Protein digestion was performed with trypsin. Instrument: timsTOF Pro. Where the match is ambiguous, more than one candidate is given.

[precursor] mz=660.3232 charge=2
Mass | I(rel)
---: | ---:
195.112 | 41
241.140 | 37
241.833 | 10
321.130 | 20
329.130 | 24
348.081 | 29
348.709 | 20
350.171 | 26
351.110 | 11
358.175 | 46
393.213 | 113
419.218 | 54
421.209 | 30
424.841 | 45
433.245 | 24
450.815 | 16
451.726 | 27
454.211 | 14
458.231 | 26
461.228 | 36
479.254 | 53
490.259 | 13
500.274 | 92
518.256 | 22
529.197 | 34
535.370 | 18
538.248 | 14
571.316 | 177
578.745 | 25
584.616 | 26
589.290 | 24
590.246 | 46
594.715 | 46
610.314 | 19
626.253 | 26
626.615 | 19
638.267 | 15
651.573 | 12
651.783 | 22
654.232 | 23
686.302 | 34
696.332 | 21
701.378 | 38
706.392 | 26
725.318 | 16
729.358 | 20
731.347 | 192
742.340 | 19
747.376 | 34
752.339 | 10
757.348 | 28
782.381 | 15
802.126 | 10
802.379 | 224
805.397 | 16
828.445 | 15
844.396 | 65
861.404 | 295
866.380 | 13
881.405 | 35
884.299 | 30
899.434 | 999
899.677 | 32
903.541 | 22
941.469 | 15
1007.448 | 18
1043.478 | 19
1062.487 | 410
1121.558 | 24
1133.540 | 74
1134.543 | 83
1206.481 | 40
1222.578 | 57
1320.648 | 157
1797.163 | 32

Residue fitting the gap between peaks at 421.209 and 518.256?
The spacing of 97.047 matches proline (P), whose residue mass is 97.053.

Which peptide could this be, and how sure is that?
- VSAYPAC(+57.02)APEVR | high

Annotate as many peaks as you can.
a4+ 393.213, b4+ 421.209, a5+ 490.259, y4+ 500.274, b5+ 518.256, y5+ 571.316, b6+ 589.290, internal PAC(+57.02)APE 626.253, y6+ 731.347, y7+ 802.379, y8-H2O+ 881.405, y8+ 899.434, y9+ 1062.487, y10+ 1133.540, y10+ 13C 1134.543

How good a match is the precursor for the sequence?
theoretical_mz=660.3243; error=-1.6 ppm.